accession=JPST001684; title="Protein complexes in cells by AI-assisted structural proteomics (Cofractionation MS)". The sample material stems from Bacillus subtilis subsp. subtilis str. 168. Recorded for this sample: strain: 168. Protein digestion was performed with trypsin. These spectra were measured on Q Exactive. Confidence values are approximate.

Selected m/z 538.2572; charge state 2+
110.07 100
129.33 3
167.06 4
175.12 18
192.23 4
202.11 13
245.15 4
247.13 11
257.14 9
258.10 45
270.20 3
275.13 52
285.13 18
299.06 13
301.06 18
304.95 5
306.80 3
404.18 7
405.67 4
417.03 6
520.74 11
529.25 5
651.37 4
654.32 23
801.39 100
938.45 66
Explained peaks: imm H (110.07), y6 (801.39), y7 (938.45), b2 (275.13), y5 (654.32), y1 (175.12), int(HF) (285.13), a2 (247.13), int(HF-CO) (257.14), b3-H2O (404.18), prec-H2O²⁺ (529.25)
First choice: HHFTYSQR
Confidence in the match: 99%
Other contenders: none in contention
Modified residues: none
Elemental formula: C48H66N16O13
Calculated mass: 1074.4995 Da
Precursor error: +0.3 ppm
Intensity explained: 74%
Backbone bonds with an ion: 4 of 7
Precursor neutral mass: 1074.500 Da